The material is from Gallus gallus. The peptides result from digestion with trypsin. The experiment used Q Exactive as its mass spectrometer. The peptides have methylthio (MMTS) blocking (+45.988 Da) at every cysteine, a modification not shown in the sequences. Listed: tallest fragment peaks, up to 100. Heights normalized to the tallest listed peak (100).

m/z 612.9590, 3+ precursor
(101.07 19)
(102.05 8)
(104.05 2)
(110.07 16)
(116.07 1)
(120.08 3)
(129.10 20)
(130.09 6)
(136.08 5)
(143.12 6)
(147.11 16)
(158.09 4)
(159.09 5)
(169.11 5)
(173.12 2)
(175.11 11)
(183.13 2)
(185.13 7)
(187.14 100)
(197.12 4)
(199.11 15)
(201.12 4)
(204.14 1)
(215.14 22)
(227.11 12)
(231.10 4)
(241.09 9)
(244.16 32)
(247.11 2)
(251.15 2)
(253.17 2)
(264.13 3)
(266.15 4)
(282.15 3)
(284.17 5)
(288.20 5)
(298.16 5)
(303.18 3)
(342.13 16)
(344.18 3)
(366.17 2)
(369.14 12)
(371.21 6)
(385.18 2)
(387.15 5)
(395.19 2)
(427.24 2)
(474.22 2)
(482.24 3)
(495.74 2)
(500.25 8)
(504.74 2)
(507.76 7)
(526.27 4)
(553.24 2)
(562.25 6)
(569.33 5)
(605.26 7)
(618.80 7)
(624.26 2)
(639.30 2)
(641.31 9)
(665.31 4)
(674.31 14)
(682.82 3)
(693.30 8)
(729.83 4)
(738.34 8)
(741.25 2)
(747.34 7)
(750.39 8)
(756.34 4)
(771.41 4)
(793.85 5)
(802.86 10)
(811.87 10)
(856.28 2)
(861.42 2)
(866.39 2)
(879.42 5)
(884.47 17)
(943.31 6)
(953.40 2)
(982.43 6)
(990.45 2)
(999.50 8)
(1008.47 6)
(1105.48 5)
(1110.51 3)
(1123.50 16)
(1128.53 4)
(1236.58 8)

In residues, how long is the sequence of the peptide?
A total of 15 residues.

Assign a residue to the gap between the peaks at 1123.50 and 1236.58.
A residue mass of 113.08, that of leucine or isoleucine (L/I), matches the observed gap of 113.08.

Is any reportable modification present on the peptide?
Nope.

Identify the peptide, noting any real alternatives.
TLEEQLDEEHLESHK (99%)

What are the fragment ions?
102.05: immonium E | 110.07: immonium H | 130.09: y1-NH3 | 187.14: a2 | 215.14: b2 | 251.15: int. HL | 284.17: y2 | 371.21: y3 | 387.15: int. EEQ | 482.24: y4-H2O | 495.74: y8-H2O^2+ | 500.25: y4 | 504.74: y8^2+ | 553.24: y9-H2O^2+ | 562.25: y9^2+ | 618.80: y10^2+ | 674.31: y11-NH3^2+ | 682.82: y11^2+ | 738.34: y12-H2O^2+ | 747.34: y12^2+ | 750.39: y6 | 802.86: y13-H2O^2+ | 811.87: y13^2+ | 861.42: y7-H2O | 1008.47: y8 | 1105.48: y9-H2O | 1123.50: y9 | 1236.58: y10